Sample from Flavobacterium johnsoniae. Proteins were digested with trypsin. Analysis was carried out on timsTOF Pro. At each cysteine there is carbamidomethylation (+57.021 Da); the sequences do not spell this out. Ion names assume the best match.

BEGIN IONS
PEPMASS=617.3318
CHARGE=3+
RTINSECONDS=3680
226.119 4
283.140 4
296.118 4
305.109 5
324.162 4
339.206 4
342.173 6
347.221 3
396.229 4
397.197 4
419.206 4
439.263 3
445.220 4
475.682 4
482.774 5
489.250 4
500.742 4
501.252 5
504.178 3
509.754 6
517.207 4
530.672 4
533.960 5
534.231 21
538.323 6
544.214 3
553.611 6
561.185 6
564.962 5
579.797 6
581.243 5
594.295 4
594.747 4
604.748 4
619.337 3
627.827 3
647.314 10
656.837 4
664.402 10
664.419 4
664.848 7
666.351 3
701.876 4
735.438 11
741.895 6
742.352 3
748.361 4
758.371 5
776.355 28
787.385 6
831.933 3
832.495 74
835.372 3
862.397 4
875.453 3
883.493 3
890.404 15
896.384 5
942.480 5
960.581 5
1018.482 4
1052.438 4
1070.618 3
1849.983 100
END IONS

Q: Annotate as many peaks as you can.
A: 1849.983 -> precursor | 832.495 -> y8 | 776.355 -> b6 | 534.231 -> b4 | 890.404 -> b7 | 735.438 -> y7 | 647.314 -> b5 | 664.402 -> y6 | 787.385 -> b14-NH3(2+) | 509.754 -> b8(2+) | 960.581 -> y9 | 226.119 -> internal PAG | 419.206 -> b3 | 517.207 -> b4-NH3 | 748.361 -> a6 | 1018.482 -> b8 | 324.162 -> b5(2+) | 500.742 -> b8-H2O(2+)

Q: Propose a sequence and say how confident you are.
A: RFDDIENKPAGLFSIK
Match confidence: almost certain

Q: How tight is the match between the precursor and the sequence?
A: The m/z calculates to 617.3317, so the error is +0.1 ppm.

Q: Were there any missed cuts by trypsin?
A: Number missed: 1, directly after R1.